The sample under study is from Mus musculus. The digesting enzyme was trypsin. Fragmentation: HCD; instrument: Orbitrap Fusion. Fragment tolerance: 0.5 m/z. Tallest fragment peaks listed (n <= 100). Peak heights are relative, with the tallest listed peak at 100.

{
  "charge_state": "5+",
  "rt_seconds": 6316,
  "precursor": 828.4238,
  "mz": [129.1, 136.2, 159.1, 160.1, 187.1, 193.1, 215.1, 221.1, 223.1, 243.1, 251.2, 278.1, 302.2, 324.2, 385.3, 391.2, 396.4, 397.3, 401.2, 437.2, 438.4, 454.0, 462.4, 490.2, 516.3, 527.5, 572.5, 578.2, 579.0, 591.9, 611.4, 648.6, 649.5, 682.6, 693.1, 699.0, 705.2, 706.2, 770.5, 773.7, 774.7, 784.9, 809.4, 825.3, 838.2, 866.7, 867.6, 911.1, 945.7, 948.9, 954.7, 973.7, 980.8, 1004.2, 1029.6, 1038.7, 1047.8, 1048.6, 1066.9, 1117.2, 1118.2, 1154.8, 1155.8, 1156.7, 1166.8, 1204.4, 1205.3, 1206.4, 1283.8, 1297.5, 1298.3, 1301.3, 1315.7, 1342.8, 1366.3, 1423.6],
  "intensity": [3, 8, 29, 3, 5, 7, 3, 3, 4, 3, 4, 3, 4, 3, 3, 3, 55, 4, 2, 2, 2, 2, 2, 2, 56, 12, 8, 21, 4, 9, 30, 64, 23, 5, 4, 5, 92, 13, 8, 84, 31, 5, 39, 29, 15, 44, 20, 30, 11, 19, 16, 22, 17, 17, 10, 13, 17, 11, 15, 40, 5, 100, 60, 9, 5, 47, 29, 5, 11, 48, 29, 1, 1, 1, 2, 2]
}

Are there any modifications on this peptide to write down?
None.

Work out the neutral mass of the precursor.
With 1.00728 as the proton mass, (m/z − 1.00728) × 5 = 4137.083 Da.

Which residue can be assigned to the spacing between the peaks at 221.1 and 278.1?
The residue matching the gap of 57.0 is glycine (G), residue mass 57.0.

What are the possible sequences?
GYGLVEGDDRRQFEIATVSVDVWHILEFDYSRLPR
Reliability: confident

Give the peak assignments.
136.2 immonium Y, 159.1 immonium W, 221.1 b(2), 278.1 b(3), 385.3 y(3), 391.2 b(4), 396.4 y(6)^2+ or b(8)^2+, 462.4 a(5), 490.2 b(5), 527.5 y(8)^2+, 591.9 y(9)^2+, 611.4 y(5)-NH3, 648.6 y(10)^2+, 705.2 y(11)^2+, 773.7 y(12)^2+, 866.7 y(13)^2+, 911.1 b(24)^3+, 945.7 b(17)-H2O^2+, 948.9 b(25)^3+, 954.7 b(17)^2+, 973.7 y(15)^2+, 1004.2 b(18)^2+, 1029.6 b(27)^3+, 1038.7 b(19)-H2O^2+, 1047.8 b(19)^2+, 1066.9 y(17)^2+, 1154.8 b(21)^2+, 1166.8 y(19)^2+, 1204.4 b(22)^2+, 1297.5 b(23)^2+

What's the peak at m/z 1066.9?
m/z 1066.9 corresponds to y(17)^2+, i.e. the last 17 residues (SVDVWHILEFDYSRLPR), charge 2+.